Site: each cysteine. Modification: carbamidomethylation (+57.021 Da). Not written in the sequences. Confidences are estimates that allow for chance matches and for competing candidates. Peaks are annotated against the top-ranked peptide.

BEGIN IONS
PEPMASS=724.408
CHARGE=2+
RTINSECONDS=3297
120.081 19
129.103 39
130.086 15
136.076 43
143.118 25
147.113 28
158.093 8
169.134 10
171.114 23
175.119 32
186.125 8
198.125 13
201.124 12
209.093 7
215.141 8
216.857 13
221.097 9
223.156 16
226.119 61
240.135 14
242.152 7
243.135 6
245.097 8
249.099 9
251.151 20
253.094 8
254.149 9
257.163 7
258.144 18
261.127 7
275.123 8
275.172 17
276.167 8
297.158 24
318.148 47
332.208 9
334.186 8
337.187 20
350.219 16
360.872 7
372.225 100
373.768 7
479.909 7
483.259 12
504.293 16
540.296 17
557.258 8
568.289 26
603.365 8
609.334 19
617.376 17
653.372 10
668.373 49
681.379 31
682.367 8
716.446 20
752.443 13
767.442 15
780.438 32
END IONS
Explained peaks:
- 147.113: y1 +K
- 275.172: y2 +Q
- 372.225: y3 +P
- 668.373: y6 +PAQ
- 767.442: y7 +V
- 171.114: b2 +GI
- 318.148: b3 +M(ox)
- 568.289: b5 +IH
- 681.379: b6 +L
- 780.438: b7 +V
- 129.103: y1-H2O
- 130.086: y1-NH3
- 257.163: y2-H2O
- 258.144: y2-NH3
- 483.259: y4-NH3
- 254.149: b3-CH4SO
- 504.293: b5-CH4SO
- 617.376: b6-CH4SO
- 716.446: b7-CH4SO
- 143.118: a2
- 540.296: a5
- 198.125: internal-QP-CO
- 223.156: internal-IH-CO
- 226.119: internal-QP
- 251.151: internal-IH
- 261.127: internal-IM(ox)
- 297.158: internal-PAQ
- 350.219: internal-HLV
Possible identities:
  GIM(ox)IHLVPAQPQK, 99%
Modifications: oxidation on M3 | Monoisotopic mass: 1446.8017 Da | Matched intensity: 67% | Cleavages seen: 8 of 12 | Source protein: Protease 3 (ptrA, B4F2F8) | Protein positions: 277-289 | Species: Proteus mirabilis | Precursor neutral mass: 1446.801 Da

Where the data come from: The study's record names Candida albicans and Proteus mirabilis HI4320. Recorded for this sample: strain: HI4320; medium: KBM cell culture medium; treatment: none (unconditioned medium); time: 5 h. Digest: trypsin. Source instrument: Q Exactive HF.